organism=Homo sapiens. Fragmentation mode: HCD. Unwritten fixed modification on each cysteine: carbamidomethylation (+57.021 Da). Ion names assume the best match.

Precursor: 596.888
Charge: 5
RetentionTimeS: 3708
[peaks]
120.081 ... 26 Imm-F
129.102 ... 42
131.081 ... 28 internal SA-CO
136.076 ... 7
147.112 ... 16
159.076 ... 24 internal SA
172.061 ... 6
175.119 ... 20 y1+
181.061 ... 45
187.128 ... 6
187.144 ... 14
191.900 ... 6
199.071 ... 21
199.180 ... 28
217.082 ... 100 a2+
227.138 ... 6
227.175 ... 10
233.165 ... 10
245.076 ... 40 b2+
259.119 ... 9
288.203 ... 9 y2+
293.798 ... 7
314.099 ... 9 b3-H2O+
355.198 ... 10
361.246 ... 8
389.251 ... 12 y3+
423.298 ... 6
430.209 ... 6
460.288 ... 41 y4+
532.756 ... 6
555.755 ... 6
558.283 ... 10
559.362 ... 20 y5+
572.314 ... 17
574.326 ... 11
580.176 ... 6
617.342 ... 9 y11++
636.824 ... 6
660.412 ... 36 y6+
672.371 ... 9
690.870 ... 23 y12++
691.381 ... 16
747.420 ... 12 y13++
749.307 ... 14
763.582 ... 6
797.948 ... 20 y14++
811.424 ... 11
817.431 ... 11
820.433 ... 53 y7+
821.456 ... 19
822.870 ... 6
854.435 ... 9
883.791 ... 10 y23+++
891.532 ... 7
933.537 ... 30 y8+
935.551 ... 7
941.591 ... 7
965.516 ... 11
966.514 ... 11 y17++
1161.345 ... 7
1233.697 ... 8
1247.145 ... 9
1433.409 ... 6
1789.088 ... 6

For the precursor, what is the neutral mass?
2979.404 Da [(m/z − 1.00728) × 5].

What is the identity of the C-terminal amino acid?
The residue is arginine (R).

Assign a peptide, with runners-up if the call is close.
{"DESAENCDKSLHTLFGDKLCTVATLR": "99%"}

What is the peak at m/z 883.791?
Assignment for m/z 883.791: y23+++, i.e. the last 23 residues (AENCDKSLHTLFGDKLCTVATLR), charge 3+.

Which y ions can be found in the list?
y1, y2, y3, y4, y5, y6, y7, y8, y11, y12, y13, y14, y17 and y23.

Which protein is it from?
Albumin (ALB, P02768), residues 80 to 105.

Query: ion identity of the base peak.
You are looking at a2+ at m/z 217.082, which corresponds to the first 2 residues (DE), charge 1+, minus CO.